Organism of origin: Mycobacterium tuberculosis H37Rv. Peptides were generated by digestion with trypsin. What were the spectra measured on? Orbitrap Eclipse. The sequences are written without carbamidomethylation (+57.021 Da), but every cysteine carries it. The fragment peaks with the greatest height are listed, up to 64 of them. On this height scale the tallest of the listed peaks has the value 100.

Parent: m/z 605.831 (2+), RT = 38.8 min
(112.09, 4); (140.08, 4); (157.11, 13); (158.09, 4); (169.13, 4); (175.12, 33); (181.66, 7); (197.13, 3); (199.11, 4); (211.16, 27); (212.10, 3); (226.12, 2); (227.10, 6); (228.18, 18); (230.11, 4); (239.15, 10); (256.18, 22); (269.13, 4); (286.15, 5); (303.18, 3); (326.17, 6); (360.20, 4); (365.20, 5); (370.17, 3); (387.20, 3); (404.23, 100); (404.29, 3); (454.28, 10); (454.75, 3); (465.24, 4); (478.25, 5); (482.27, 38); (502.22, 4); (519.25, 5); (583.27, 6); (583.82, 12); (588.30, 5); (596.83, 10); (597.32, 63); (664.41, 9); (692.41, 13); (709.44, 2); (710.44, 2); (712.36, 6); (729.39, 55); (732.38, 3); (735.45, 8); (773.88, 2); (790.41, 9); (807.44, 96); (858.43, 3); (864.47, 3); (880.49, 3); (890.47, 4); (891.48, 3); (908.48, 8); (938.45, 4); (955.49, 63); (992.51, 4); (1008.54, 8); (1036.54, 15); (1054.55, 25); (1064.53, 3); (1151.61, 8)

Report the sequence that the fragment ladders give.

The neutral mass is 1209.647 Da for the 2+ precursor at m/z 605.831.

In the y series, reading runs from the C-terminus and begins at water plus a proton (19.018):
y1 175.12: +156.10 = R
y2 303.18: +128.06 = Q
y3 404.23: +101.05 = T
y4 519.25: +115.02 = D
y6 729.39: +210.14 = a gap (could be L/I + P, in either order)
y7 858.43: +129.04 = E
y8 955.49: +97.06 = P
y9 1054.55: +99.06 = V
From: last y ion; to: whole peptide (MH+); difference: 156.10 = R

Starting from a proton (1.007), the b series reads from the N-terminus:
b2 256.18: +255.17 = a gap (could be R + V, in either order)
b4 482.27: +226.09 = a gap (could be E + P, in either order)
b6 692.41: +210.14 = a gap (could be L/I + P, in either order)
b7 807.44: +115.03 = D
b8 908.48: +101.04 = T
b9 1036.54: +128.06 = Q
From the final b ion to the full peptide (MH+, water subtracted): 156.10 = R

Putting the steps together: RVPE[210.14 Da]DTQR. This is not a full sequence.

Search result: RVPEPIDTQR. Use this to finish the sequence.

PI weighs 210.137, for the gap of 210.14.
Its calculated mass is 1209.647 Da, and the precursor gives 1209.647.

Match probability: 99%
Fragment matches: 175.12 [y1 +R]; 303.18 [y2 +Q]; 404.23 [y3 +T]; 519.25 [y4 +D]; 729.39 [y6 +PI]; 365.20 [y6(2+)]; 858.43 [y7 +E]; 955.49 [y8 +P]; 478.25 [y8(2+)]; 1054.55 [y9 +V]; 256.18 [b2 +RV]; 482.27 [b4 +PE]; 692.41 [b6 +PI]; 807.44 [b7 +D]; 908.48 [b8 +T]; 454.75 [b8(2+)]; 1036.54 [b9 +Q]; 157.11 [y1-H2O]; 158.09 [y1-NH3]; 286.15 [y2-NH3]; 387.20 [y3-NH3]; 502.22 [y4-NH3]; 712.36 [y6-NH3]; 938.45 [y8-NH3]; 239.15 [b2-NH3]; 465.24 [b4-NH3]; 790.41 [b7-NH3]; 890.47 [b8-H2O]; 228.18 [a2]; 454.28 [a4]; 664.41 [a6]; 880.49 [a8]; 596.83 [prec-H2O(2+)]; 597.32 [prec-NH3(2+)]; 169.13 [int(VP-CO)]; 197.13 [int(VP)]; 199.11 [int(PE-CO)]; 212.10 [int(TQ-H2O)]; 227.10 [int(PE)]; 230.11 [int(TQ)]; 326.17 [int(VPE)]; 112.09 [Imm-R-NH3]